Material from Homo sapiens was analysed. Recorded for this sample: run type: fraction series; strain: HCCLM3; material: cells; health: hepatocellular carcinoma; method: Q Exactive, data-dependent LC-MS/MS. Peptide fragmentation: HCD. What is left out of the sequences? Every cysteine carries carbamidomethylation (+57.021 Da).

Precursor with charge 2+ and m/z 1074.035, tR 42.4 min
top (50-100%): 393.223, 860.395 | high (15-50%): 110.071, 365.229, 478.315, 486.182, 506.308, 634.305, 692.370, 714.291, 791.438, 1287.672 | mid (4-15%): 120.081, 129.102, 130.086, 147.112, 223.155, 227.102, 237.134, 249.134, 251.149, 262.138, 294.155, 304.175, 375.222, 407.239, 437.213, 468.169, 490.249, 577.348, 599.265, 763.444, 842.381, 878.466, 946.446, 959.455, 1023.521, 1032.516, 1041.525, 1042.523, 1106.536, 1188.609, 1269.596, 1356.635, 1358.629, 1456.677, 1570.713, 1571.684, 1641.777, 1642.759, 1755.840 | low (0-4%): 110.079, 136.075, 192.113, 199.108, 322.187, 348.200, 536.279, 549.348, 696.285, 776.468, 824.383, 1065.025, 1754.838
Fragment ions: [(147.11, "y1"), (262.14, "y2"), (375.22, "y3"), (490.25, "y4"), (634.31, "y6"), (860.40, "y8"), (959.46, "y9"), (1106.54, "y10"), (1269.60, "y11"), (1356.64, "y12"), (1570.71, "y14"), (1641.78, "y15"), (1754.84, "y16"), (946.45, "y17^2"), (393.22, "b4"), (506.31, "b5"), (577.35, "b6"), (692.37, "b7"), (791.44, "b8"), (878.47, "b9"), (1041.53, "b10"), (1188.61, "b11"), (1287.67, "b12"), (130.09, "y1-NH3"), (842.38, "y8-H2O"), (1023.52, "b10-H2O"), (129.10, "a2"), (365.23, "a4"), (478.32, "a5"), (549.35, "a6"), (763.44, "a8"), (1065.03, "parent-H2O^2"), (199.11, "internal PE-CO"), (223.16, "internal HI-CO"), (227.10, "internal PE"), (237.13, "internal VH"), (251.15, "internal HI"), (294.16, "internal GVH"), (322.19, "internal HIA"), (407.24, "internal GVHI"), (437.21, "internal HIAD"), (486.18, "internal PEGSD"), (599.27, "internal PEGSDL"), (110.07, "H immonium"), (120.08, "F immonium"), (136.08, "Y immonium"), (1042.52, "b10 13C")]
Possible peptides: {"VGVHIADVSYFVPEGSDLDK": 0.99}
PTMs: none
Chemical formula: C97H147N23O32
Source protein: DIS3-like exonuclease 2 (DIS3L2, Q8IYB7)
Position in protein: 406-425
Organism: Homo sapiens
Observed mass: 2146.055 Da
Residues the ladder does not order: V1-V3, P13-E14, G15-S16